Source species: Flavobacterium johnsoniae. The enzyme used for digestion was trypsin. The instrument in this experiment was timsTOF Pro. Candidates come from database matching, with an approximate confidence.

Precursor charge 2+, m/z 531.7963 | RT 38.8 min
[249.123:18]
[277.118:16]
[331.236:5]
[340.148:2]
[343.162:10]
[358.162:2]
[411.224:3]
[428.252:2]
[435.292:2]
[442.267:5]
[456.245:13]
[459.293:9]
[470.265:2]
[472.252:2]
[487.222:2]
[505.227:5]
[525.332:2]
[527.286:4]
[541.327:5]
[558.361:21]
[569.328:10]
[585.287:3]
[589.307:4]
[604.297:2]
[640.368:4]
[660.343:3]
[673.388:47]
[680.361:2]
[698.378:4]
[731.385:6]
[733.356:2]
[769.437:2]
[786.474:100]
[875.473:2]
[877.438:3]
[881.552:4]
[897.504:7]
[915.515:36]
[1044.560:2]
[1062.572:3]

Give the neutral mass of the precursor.
Multiplying (m/z − 1.00728) by 2 gives a neutral mass of 1061.578 Da.

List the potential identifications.
FQ(deam)LDVQIAK (prob. 99%)

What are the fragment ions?
786.474 (y7) | 673.388 (y6) | 915.515 (y8) | 558.361 (y5) | 249.123 (a2) | 277.118 (b2) | 456.245 (internal LDVQ) | 343.162 (internal DVQ) | 459.293 (y4) | 897.504 (y8-H2O) | 442.267 (y4-NH3) | 505.227 (b4) | 331.236 (y3) | 604.297 (b5) | 487.222 (b4-H2O) | 358.162 (internal Q(deam)LD)

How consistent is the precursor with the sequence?
The expected m/z is 531.7951, making the error +2.2 ppm.